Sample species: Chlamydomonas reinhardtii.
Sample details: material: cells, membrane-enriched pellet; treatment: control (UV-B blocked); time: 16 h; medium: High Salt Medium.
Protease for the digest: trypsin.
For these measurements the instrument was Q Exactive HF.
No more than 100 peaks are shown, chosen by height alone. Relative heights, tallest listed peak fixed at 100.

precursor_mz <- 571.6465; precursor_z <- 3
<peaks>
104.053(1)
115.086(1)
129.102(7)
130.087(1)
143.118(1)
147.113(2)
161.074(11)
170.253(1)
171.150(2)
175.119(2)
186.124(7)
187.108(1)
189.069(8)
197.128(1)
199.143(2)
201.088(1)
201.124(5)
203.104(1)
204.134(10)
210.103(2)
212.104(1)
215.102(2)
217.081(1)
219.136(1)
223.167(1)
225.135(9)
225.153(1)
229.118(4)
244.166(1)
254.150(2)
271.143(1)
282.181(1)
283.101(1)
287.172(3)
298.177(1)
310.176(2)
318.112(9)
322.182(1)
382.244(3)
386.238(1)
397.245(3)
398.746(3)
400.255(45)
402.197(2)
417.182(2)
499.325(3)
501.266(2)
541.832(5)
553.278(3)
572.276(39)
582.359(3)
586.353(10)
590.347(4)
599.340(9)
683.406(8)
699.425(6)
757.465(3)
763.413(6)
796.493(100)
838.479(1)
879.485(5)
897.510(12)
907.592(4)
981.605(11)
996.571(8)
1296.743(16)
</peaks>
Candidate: GMEVVDTGKPLSVPVGK, probability 99%
Mods: none
Elemental formula: C75H129N19O24S
Bond coverage: 12 of 16
Observed mass: 1711.918 Da
Residues the ladder does not order: G1-M2, G8-K9, P10-L11, P14-V15
Identified fragments: imm. M (104.053), y(1)-H2O (129.102), y(1)-NH3 (130.087), y(1) (147.113), a(2) (161.074), int VV-CO (171.150), y(2)-H2O (186.124), y(2)-NH3 (187.108), b(2) (189.069), int VP (197.128), int VV (199.143), int LS (201.124), y(2) (204.134), int VD (215.102), int DT (217.081), int EV (229.118), int PVG (254.150), int TGK (287.172), int PLS (298.177), b(3) (318.112), y(4)-H2O (382.244), int PLSV (397.245), y(8)++ (398.746), y(4) (400.255), int DTGK (402.197), b(4) (417.182), y(5) (499.325), y(11)++ (541.832), y(6) (586.353), y(12)-H2O++ (590.347), y(12)++ (599.340), y(8) (796.493), y(10) (981.605), y(13) (1296.743)